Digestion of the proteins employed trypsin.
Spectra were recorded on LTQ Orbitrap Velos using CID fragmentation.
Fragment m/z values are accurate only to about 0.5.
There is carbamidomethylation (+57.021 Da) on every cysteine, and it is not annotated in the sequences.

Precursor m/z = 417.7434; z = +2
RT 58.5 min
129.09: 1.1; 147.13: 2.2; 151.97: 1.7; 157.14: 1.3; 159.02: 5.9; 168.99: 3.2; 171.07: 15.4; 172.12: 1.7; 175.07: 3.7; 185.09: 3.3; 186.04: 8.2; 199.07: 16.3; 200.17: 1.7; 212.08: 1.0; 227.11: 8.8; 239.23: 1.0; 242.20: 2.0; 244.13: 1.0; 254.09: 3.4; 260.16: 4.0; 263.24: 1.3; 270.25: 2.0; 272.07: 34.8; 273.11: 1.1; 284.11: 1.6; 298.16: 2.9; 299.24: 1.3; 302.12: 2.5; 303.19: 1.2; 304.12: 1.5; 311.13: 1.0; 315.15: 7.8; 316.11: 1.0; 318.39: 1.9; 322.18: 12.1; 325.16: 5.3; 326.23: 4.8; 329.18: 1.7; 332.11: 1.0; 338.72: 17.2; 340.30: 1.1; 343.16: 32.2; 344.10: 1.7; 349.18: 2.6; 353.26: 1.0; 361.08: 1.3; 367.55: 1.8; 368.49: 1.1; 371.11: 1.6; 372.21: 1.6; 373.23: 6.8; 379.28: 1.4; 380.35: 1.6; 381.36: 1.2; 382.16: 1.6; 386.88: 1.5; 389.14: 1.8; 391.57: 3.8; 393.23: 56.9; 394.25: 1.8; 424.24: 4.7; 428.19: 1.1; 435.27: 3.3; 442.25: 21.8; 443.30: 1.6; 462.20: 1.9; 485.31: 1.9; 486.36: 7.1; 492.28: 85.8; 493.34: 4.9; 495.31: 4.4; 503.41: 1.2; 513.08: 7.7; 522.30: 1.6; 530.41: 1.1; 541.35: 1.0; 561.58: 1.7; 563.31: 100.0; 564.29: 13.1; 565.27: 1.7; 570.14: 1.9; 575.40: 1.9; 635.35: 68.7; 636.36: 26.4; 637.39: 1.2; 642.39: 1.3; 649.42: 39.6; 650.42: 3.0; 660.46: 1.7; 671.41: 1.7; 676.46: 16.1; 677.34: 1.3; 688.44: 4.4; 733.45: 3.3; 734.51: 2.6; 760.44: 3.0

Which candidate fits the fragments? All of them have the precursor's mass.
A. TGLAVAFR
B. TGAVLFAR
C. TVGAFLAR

A, TGLAVAFR.

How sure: 0.99
Ions assigned: 175.07 = y1, 322.18 = y2, 393.23 = y3, 492.28 = y4, 563.31 = y5, 676.46 = y6, 338.72 = y6^2+, 733.45 = y7, 159.02 = b2, 272.07 = b3, 343.16 = b4, 442.25 = b5, 254.09 = b3-H2O, 325.16 = b4-H2O, 424.24 = b5-H2O, 495.31 = b6-H2O, 315.15 = a4, 394.25 = y3 13C, 443.30 = b5 13C, 493.34 = y4 13C, 564.29 = y5 13C, 677.34 = y6 13C